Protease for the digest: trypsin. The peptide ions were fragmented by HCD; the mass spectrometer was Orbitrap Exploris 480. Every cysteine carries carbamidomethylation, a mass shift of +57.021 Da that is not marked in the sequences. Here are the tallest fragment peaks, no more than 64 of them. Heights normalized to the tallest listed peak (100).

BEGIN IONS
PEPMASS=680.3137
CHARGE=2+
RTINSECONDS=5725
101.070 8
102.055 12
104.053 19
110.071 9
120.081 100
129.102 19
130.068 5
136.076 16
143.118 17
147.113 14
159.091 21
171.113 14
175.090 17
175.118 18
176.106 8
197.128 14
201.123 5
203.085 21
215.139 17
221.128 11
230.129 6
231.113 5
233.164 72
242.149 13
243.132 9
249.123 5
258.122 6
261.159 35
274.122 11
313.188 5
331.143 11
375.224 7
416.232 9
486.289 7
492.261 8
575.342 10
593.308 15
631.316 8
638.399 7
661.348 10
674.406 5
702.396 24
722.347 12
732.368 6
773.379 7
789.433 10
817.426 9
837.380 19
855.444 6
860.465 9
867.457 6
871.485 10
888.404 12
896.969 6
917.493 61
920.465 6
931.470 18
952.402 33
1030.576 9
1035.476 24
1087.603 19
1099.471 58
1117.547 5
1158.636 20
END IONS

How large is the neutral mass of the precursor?
1358.613 Da, from (m/z − 1.00728) × 2.

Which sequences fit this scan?
FLFDDETAM[Oxidation]VR
Match confidence: very high, 99%
Other contenders: none in contention

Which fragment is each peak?
imm(E): 102.055
imm(M): 104.053
imm(F): 120.081
y1: 175.118
a2: 233.164
b2: 261.159
y4: 492.261
y5: 593.308
y6: 722.347
y7-64: 773.379
y7: 837.380
y8-64: 888.404
y8: 952.402
y9-64: 1035.476
y9: 1099.471
Likely also present: MAAGLGADVSILDK, charge 2, m/z 680.86; its peaks: y1 147.113, b2 203.085, b3 274.122, b4 331.143, y3 375.224, y5 575.342, y6 674.406, y7 789.433, y8 860.465, y9 917.493, y10 1030.576, y11 1087.603, y12 1158.636